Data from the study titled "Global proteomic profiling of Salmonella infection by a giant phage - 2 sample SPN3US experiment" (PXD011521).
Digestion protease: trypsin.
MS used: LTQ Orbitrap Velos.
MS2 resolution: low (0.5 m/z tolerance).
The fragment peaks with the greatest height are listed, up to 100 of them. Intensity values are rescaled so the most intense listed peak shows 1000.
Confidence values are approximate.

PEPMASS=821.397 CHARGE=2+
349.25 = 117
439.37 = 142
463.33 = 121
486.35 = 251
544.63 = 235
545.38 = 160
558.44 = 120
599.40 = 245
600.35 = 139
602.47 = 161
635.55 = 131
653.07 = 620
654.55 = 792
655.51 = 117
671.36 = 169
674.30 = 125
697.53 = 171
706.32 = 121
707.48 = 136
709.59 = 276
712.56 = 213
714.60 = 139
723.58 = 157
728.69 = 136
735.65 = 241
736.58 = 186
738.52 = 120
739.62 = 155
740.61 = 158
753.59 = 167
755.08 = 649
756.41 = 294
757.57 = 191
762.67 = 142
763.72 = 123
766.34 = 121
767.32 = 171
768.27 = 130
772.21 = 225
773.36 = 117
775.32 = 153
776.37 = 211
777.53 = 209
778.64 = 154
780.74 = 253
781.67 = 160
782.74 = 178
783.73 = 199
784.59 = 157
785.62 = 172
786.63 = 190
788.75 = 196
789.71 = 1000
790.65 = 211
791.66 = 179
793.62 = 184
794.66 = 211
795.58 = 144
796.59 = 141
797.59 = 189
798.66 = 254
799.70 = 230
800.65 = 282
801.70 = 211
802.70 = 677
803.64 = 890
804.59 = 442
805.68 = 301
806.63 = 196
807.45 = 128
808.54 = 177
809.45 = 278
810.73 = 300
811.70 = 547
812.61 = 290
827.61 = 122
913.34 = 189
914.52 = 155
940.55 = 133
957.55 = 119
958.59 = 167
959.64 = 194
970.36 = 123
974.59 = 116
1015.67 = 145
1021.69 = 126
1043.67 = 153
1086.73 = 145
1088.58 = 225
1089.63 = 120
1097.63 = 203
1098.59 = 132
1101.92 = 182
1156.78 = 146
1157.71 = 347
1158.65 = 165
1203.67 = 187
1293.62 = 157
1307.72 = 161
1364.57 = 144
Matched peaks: y11++ 653.07; y12++ 709.59; y4 486.35; y5 599.40; y9 1088.58; y6 712.56; y10 1203.67; b11 1293.62; b9 1043.67; b12 1364.57; b4 439.37; y7 827.61; y9 iso1 1089.63; y3 349.25; y8 974.59
Matches:
1. [-17.0265]-QLLTDNM[+15.9949]DILHAMK: tentative
2. [-17.0265]-QILTDNM[+15.9949]DILHAMK: tentative
Neutral mass: 1640.779 Da